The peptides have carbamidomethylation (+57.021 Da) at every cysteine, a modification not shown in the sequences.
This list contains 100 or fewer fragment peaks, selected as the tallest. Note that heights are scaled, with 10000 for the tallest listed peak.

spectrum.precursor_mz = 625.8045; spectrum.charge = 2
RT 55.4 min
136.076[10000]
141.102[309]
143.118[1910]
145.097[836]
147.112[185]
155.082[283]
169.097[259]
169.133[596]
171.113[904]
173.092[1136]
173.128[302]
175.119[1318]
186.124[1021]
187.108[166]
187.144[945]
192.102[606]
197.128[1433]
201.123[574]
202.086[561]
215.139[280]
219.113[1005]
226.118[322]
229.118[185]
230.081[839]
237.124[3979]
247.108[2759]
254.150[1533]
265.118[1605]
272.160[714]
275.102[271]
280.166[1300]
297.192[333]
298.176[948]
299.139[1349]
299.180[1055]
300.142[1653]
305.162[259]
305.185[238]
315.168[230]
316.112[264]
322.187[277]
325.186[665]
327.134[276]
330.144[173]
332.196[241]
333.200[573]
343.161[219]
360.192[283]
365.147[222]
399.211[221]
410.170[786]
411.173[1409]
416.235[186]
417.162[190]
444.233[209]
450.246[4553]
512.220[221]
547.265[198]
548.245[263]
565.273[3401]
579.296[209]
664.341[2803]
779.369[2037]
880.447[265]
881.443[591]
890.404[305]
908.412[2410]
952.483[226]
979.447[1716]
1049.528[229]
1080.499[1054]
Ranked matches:
1. GLTAEDVN(+0.98)GAFR (0.99)
PTMs: deamidation on N8
Mass error: +0.5 ppm
Bonds covered: 9 of 11
Protein: Glyceraldehyde-3-phosphate dehydrogenase (KK1_019487, A0A151TCW6)
Protein positions: 333-344
Species: Cajanus cajan
Precursor neutral mass: 1249.594 Da
Stretches of unproven order: G1-L2, G9-A10
Annotated peaks: a2 (143.118), b2 (171.113), y1 (175.119), b3-H2O (254.150), b3 (272.160), y2-NH3 (305.162), AED internal (316.112), y2 (322.187), b4-H2O (325.186), VN(+0.98)GA internal (343.161), TAED internal (417.162), y4 (450.246), y5-NH3 (548.245), y5 (565.273), y6 (664.341), y7 (779.369), y8-H2O (890.404), y8 (908.412), y9 (979.447), y10 (1080.499)

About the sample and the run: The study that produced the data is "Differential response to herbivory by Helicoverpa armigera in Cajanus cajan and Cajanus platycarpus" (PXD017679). The specimen is from Cajanus cajan. Recorded for this sample: material: leaf. Proteins were subjected to digestion with trypsin. Run on Q Exactive HF.